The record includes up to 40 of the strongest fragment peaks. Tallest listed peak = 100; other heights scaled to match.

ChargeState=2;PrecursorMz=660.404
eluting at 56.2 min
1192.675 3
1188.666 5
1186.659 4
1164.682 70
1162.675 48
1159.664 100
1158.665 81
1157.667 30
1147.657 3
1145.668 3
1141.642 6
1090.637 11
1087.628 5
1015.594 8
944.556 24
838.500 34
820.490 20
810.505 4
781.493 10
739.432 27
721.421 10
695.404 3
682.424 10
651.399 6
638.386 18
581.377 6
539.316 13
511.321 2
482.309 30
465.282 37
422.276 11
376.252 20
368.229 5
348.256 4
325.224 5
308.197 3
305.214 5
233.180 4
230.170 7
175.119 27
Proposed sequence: (+304.21)-AYVTVPPLR (high, 99%)
Modified residues: a TMTpro tag on the N-terminus
Monoisotopic mass: 1318.7934 Da
Bond coverage: 6 of 8
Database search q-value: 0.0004
Measured neutral mass: 1318.793 Da
Marked peaks: 175.119 is y1 | 305.214 is cleaved tag | 308.197 is int PPL | 348.256 is a1 | 368.229 is y3-NH3 | 376.252 is b1 | 465.282 is y4-NH3 | 482.309 is y4 | 511.321 is a2 | 539.316 is b2 | 581.377 is y5 | 638.386 is b3 | 651.399 is prec-H2O++ | 682.424 is y6 | 721.421 is b4-H2O | 739.432 is b4 | 781.493 is y7 | 810.505 is a5 | 820.490 is b5-H2O | 838.500 is b5 | 944.556 is y8

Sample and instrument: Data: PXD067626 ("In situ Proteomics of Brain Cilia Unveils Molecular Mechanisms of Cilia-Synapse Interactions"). The sample was taken from Mus musculus. Recorded for this sample: extract: streptavidin-enriched biotinylated proteins; fraction: fraction 9. Enzymatic digestion was performed using trypsin. Precursor fragmentation: HCD.